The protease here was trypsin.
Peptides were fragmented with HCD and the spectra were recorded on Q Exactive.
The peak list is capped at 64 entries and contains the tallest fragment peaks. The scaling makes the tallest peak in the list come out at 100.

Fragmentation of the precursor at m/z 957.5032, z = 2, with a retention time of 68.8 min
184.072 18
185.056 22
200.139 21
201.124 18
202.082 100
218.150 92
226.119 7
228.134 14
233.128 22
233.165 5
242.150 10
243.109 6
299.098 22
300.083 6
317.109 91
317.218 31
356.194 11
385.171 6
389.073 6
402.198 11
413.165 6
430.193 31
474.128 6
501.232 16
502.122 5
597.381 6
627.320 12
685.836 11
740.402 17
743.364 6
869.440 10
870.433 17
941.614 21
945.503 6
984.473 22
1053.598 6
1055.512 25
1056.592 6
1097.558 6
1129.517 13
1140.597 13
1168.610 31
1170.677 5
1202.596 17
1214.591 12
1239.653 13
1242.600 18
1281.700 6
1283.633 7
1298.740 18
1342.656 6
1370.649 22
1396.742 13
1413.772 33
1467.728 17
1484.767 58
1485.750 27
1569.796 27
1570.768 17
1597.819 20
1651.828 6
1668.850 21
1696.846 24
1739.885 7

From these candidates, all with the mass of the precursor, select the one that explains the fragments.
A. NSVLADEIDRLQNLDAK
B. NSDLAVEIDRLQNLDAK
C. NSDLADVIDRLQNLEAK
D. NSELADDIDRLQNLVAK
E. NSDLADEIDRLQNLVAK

Selected: E, NSDLADEIDRLQNLVAK.

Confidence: 98%
Annotation: 184.07 b2-18; 185.06 b2-17; 200.14 y2-18; 201.12 y2-17; 202.08 b2; 218.15 y2; 228.13 int. NL; 242.15 int. LQ; 243.11 int. QN; 299.10 b3-18; 300.08 b3-17; 317.11 b3; 317.22 y3; 356.19 int. LQN; 402.20 a4; 413.17 b4-17; 430.19 b4; 501.23 b5; 685.84 b12^2; 1129.52 b10; 1242.60 b11; 1281.70 y11-17; 1298.74 y11; 1342.66 a12; 1370.65 b12; 1396.74 y12-17; 1413.77 y12; 1668.85 a15; 1696.85 b15